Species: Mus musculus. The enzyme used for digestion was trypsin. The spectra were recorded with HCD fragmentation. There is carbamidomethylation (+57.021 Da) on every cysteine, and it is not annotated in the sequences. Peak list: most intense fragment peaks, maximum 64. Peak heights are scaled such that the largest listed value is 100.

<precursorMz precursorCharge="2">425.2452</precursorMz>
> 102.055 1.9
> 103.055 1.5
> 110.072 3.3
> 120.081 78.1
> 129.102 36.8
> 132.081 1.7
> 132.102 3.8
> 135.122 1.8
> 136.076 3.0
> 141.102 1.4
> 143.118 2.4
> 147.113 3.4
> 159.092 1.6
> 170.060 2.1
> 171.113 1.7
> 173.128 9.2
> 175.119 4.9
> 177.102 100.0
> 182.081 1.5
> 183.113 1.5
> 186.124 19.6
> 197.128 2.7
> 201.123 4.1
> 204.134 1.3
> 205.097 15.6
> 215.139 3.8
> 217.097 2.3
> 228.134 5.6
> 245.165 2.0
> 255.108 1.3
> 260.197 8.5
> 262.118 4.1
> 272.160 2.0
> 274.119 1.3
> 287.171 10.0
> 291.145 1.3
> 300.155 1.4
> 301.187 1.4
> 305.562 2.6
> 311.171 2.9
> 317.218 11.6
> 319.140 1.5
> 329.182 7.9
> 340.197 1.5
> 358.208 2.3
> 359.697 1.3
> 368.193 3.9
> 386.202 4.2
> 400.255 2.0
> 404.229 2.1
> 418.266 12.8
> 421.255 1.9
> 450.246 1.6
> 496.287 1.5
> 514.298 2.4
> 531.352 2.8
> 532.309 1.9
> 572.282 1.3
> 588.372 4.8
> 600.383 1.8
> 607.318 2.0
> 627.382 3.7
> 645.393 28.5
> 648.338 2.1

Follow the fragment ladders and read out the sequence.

Precursor m/z 425.2452, charge 2+, neutral mass 848.476 Da.

We read the y series from the C-terminus, starting from water plus a proton (19.018):
y1 132.102: +113.084 = L/I
y2 260.197: +128.095 = K
y3 317.218: +57.021 = G
y4 418.266: +101.048 = T
y5 531.352: +113.086 = L/I
y6 588.372: +57.020 = G
y7 645.393: +57.021 = G
From the final y ion to the whole peptide (MH+): 204.09 = a gap that may be F + G (this step gives no order)

Here is the b series, read from the N-terminus and starting from a proton (1.007):
b2 205.097: +204.090 = a gap that may be F + G (this step gives no order)
b3 262.118: +57.021 = G
b4 319.140: +57.022 = G

From these steps alone: [204.090 Da]GGLTGKL. I and L are not distinguished.

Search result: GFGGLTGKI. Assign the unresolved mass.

Gap 204.090 -> GF (204.090)
The peptide's calculated mass is 848.476 Da.

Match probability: 99%
Peak annotations: y1+ at 132.10, y2+ at 260.20, y3+ at 317.22, y4+ at 418.27, y5+ at 531.35, y6+ at 588.37, y7+ at 645.39, b2+ at 205.10, b3+ at 262.12, b4+ at 319.14, b8++ at 359.70, y4-H2O+ at 400.26, y4-NH3++ at 201.12, y7-H2O+ at 627.38, b7-H2O+ at 572.28, a2+ at 177.10, a4+ at 291.15, internal GL-CO at 143.12, internal GL at 171.11, internal GK at 186.12, internal LT-H2O at 197.13, internal LT at 215.14, internal GGL at 228.13, internal GLT at 272.16, internal TGK at 287.17, internal GGLT at 329.18, imm(F) at 120.08